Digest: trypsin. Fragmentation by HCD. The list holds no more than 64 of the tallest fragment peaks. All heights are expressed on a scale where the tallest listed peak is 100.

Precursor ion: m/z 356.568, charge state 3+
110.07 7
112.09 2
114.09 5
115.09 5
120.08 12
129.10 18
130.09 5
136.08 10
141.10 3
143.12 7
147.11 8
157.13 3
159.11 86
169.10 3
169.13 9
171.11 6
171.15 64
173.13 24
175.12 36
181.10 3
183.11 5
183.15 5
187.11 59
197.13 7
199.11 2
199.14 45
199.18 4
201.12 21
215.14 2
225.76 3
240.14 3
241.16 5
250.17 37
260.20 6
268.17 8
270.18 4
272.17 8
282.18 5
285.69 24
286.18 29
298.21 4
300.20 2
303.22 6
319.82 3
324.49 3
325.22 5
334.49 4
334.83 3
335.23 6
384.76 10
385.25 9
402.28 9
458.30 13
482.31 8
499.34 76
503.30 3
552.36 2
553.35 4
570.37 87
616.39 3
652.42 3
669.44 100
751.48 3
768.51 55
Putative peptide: ISVVVAPVKR
Probability: 99%
Formula: C49H90N14O12
Calculated monoisotopic mass: 1066.6863 Da
Intensity explained: 85%
Bonds covered: 8 of 9
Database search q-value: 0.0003
Neutral mass: 1066.682 Da
Order taken from the database: I1-S2
Fragment assignments:
110.07 7 ?
112.09 2 Imm-R-NH3
114.09 5 ?
115.09 5 ?
120.08 12 ?
129.10 18 ?
130.09 5 ?
136.08 10 ?
141.10 3 internal-AP-CO
143.12 7 internal-VA-CO
147.11 8 ?
157.13 3 ?
159.11 86 internal-SV-CO
169.10 3 internal-AP
169.13 9 internal-PV-CO
171.11 6 internal-VA
171.15 64 internal-VV-CO
173.13 24 a2
175.12 36 y1
181.10 3 ?
183.11 5 b2-H2O
183.15 5 ?
187.11 59 internal-SV
197.13 7 internal-PV
199.11 2 ?
199.14 45 internal-VV
199.18 4 ?
201.12 21 b2
215.14 2 ?
225.76 3 ?
240.14 3 ?
241.16 5 ?
250.17 37 y4(2+)
260.20 6 ?
268.17 8 internal-VAP
270.18 4 internal-VVA
272.17 8 ?
282.18 5 b3-H2O
285.69 24 y5(2+)
286.18 29 internal-SVV
298.21 4 internal-VVV
300.20 2 b3
303.22 6 y2
319.82 3 ?
324.49 3 ?
325.22 5 internal-PVK
334.49 4 ?
334.83 3 ?
335.23 6 y6(2+)
384.76 10 y7(2+)
385.25 9 ?
402.28 9 y3
458.30 13 ?
482.31 8 y4-NH3
499.34 76 y4
503.30 3 ?
552.36 2 ?
553.35 4 y5-NH3
570.37 87 y5
616.39 3 ?
652.42 3 y6-NH3
669.44 100 y6
751.48 3 y7-NH3
768.51 55 y7